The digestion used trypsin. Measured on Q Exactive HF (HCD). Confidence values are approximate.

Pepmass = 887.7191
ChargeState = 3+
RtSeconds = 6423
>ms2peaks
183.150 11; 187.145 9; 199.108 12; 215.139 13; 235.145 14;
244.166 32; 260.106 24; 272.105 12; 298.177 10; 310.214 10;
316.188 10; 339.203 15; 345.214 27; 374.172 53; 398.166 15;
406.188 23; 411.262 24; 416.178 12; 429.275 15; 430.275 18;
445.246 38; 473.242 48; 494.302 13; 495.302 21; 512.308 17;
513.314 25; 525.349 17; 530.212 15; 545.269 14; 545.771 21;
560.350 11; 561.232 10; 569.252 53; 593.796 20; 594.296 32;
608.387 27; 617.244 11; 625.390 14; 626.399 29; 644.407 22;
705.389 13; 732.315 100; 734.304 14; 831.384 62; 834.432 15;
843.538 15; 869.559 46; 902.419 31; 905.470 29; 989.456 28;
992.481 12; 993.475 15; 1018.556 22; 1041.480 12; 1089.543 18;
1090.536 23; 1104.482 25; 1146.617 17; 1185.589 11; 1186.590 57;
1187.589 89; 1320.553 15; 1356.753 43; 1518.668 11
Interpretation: SSSTAYMQLSSPTSEDSAVYYC[Carbamidomethyl]AR
Match probability: 0.90
Calculated mass: 2660.1370 Da
Mass error: -0.6 ppm
Bonds covered: 9 of 23
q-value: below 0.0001
Observed mass: 2660.135 Da
Interpreted peaks: y5 = 732.315; y6 = 831.384; y4 = 569.252; y7 = 902.419; y8 = 989.456; y9 = 1104.482; y3 = 406.188; internal PTSED = 530.212; y11 = 1320.553; b5-18 = 416.178; internal PTSEDS = 617.244; y13 = 1518.668